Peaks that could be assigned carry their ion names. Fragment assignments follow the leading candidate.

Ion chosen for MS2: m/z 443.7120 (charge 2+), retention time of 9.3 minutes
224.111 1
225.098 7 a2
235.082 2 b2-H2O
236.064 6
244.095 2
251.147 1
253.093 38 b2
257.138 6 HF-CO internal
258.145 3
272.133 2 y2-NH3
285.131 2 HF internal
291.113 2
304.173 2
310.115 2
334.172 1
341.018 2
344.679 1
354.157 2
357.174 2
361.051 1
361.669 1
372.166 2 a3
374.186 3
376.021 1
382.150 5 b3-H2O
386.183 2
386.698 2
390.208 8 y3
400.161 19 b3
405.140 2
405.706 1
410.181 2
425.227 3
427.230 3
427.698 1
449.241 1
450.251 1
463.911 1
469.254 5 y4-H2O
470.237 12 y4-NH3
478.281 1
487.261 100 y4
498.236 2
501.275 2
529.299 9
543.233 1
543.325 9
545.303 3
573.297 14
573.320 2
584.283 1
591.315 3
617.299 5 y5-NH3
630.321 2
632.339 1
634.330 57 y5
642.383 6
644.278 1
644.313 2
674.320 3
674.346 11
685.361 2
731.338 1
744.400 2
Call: DHFPTNR, high
PTMs: none; Formula: C38H55N13O12; Monoisotopic mass: 885.4093 Da; Mass error: +0.1 ppm; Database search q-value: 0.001; Precursor neutral mass: 885.409 Da; Order taken from the database: D1-H2, T5-R7

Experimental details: The mass spectrometer used for acquisition was timsTOF Pro.